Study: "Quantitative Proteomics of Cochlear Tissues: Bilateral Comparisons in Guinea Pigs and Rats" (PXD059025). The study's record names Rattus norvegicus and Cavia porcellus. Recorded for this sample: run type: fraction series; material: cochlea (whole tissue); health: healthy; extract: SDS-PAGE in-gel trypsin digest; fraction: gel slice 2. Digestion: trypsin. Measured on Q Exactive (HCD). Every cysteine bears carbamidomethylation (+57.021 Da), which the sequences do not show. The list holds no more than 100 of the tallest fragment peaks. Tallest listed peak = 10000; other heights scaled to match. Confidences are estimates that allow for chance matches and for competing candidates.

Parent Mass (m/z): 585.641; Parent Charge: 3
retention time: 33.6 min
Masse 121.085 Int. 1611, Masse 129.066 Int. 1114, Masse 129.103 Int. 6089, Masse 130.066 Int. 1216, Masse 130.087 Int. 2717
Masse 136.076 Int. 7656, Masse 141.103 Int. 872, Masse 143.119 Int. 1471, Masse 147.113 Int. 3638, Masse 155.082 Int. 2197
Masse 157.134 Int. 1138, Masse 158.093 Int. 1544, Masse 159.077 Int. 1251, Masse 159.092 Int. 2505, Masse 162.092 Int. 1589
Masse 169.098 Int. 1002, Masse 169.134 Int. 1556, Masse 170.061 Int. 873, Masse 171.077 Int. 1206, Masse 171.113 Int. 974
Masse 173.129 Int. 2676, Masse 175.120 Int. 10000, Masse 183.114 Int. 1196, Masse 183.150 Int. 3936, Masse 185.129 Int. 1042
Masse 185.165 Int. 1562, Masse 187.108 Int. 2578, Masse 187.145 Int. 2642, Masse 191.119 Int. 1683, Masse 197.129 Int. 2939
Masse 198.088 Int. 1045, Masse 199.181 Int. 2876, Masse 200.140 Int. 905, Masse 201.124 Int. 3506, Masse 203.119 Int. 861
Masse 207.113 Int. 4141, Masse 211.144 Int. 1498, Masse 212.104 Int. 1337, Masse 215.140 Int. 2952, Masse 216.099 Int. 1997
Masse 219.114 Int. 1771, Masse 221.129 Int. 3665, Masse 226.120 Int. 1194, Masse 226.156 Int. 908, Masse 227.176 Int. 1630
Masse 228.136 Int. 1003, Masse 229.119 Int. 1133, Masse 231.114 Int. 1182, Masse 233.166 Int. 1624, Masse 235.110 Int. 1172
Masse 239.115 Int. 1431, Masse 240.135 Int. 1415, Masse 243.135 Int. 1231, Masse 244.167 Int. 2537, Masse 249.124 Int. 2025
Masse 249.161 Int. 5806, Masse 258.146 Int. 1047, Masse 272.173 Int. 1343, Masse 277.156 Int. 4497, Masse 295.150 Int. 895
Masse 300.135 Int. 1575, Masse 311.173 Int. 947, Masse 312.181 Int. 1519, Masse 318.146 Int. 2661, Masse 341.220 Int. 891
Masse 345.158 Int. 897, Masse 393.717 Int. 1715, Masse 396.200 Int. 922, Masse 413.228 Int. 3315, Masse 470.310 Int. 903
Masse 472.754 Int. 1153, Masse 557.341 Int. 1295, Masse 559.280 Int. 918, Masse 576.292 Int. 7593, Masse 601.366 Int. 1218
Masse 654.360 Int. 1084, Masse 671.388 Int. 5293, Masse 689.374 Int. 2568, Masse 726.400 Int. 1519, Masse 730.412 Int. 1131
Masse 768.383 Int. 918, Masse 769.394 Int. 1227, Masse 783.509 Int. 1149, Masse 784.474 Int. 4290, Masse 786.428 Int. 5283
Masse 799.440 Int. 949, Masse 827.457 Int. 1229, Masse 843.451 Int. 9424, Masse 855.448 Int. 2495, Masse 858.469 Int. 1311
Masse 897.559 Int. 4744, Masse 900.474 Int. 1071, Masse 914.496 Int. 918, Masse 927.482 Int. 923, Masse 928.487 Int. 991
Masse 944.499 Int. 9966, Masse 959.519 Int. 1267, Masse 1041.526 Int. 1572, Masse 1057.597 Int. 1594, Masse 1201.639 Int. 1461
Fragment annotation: 175.12: y1 +R, 312.18: y2 +H, 413.23: y3 +T, 207.11: y3^2, 576.29: y4 +Y, 689.37: y5 +I, 786.43: y6 +P, 393.72: y6^2, 843.45: y7 +G, 944.50: y8 +T, 472.75: y8^2, 1057.60: y9 +I, 1201.64: y11 +GS, 235.11: b2 +FS, 158.09: y1-NH3, 295.15: y2-NH3, 396.20: y3-NH3, 769.39: y6-NH3, 927.48: y8-NH3, 318.15: b3-H2O, 198.09: internal-AGS-H2O, 216.10: internal-AGS, 240.14: internal-GSI-H2O, 258.15: internal-GSI, 136.08: imm. Y, 928.49: y8-NH3 M+1
Suggested sequence: FSTFAGSITGPIYTHR (prob. 0.99)
Elemental formula: C81H119N21O23
Calculated monoisotopic mass: 1753.8788 Da
Explained intensity: 37%
Bond coverage: 11 of 15
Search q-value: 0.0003
From protein: Neurofilament medium polypeptide (Nefm, A0A286XPP2)
Residues: 410-425
Measured neutral mass: 1753.901 Da
Order not fixed by the main ion series: F1-S2, T3-A5, G6-S7